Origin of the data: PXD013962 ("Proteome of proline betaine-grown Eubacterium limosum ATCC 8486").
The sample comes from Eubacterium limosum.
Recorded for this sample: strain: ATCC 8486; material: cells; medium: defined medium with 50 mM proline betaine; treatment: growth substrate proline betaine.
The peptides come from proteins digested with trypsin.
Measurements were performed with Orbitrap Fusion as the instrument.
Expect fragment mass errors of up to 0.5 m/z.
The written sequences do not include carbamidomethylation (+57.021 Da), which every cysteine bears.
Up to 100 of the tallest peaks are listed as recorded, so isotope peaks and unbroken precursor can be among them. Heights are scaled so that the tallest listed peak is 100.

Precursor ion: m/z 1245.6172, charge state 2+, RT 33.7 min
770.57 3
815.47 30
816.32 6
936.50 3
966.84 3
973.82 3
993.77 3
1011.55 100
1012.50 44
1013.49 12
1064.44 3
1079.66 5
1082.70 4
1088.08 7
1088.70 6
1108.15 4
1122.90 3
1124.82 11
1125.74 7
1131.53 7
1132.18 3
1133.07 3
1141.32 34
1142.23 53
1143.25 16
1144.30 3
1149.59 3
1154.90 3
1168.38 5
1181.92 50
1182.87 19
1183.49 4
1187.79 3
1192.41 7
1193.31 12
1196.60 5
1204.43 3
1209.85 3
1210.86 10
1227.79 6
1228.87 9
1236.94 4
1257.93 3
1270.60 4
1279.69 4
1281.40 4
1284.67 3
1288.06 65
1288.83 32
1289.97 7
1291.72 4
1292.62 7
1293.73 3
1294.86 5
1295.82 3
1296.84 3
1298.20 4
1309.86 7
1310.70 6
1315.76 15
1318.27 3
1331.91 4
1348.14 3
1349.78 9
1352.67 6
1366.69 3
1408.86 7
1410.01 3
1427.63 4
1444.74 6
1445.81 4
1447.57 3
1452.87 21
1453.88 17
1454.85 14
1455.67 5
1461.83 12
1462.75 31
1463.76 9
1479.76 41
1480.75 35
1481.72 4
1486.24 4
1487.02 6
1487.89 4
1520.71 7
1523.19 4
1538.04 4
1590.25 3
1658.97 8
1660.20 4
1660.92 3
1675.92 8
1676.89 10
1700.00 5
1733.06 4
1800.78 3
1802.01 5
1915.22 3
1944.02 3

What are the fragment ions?
1011.55 (y10), 1181.92 (y12), 1012.50 (y10+i), 1479.76 (b13), 1480.75 (b13+i), 1462.75 (b13-NH3), 815.47 (y8), 1182.87 (y12+i), 1461.83 (b13-H2O), 1124.82 (y11), 1676.89 (b15+i), 1349.78 (b12-NH3), 1463.76 (b13-NH3+i), 1675.92 (b15), 1125.74 (y11+i), 1292.62 (b11-NH3), 1408.86 (y14), 816.32 (y8+i), 1700.00 (y16), 1294.86 (y13), 1802.01 (a17), 1196.60 (b10), 1291.72 (b11-H2O), 1410.01 (y14+i), 1366.69 (b12), 1295.82 (y13+i), 936.50 (b8-H2O), 1064.44 (b9-H2O), 1293.73 (b11-NH3+i)

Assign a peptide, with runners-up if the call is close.
- IDSPYNTYQNLGLPVGPICSPGK - 99%